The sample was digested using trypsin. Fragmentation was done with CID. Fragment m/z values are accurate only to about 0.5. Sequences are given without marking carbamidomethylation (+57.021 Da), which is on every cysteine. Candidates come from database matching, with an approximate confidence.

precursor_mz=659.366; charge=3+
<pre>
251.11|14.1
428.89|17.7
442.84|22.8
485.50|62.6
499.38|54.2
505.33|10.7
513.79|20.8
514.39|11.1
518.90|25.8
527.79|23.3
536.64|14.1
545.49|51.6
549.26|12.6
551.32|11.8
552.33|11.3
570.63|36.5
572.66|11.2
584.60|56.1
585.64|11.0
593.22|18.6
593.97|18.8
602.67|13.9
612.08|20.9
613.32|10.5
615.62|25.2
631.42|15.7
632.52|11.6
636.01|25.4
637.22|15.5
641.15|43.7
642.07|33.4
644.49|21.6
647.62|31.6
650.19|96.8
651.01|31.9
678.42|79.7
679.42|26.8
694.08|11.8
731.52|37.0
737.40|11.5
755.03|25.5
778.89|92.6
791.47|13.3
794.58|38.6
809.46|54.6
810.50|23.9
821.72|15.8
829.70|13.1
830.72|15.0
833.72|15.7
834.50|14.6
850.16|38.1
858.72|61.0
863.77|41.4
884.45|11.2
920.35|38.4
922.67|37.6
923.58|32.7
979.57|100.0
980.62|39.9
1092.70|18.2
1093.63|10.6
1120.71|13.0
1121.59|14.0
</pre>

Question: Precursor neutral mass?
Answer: (m/z − 1.00728) × 3 = 1975.076 Da.

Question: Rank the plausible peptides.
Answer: HLNKPFFIGIMPIASYK
Conf.: 99%

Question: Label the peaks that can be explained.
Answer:
y6	678.42
y7	809.46
y8	922.67
y9	979.57
y10	1092.70
y12++	694.08
y15++	863.77
y16++	920.35
b2	251.11
b6	737.40
b7	884.45
b7++	442.84
b8++	499.38
b9++	527.79
b10++	584.60
b11++	650.19
b13++	755.03
y7-H2O	791.47
b9-H2O++	518.90
y6 iso1	679.42
y7 iso1	810.50
y9 iso1	980.62
y10 iso1	1093.63

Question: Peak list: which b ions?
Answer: b2, b6, b7, b8, b9, b10, b11 and b13.

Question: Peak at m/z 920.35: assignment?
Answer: At m/z 920.35 the ion is y16++, which denotes the last 16 residues (LNKPFFIGIMPIASYK), charge 2+.

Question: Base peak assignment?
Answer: m/z 979.57 represents y9, namely the last 9 residues (GIMPIASYK), charge 1+.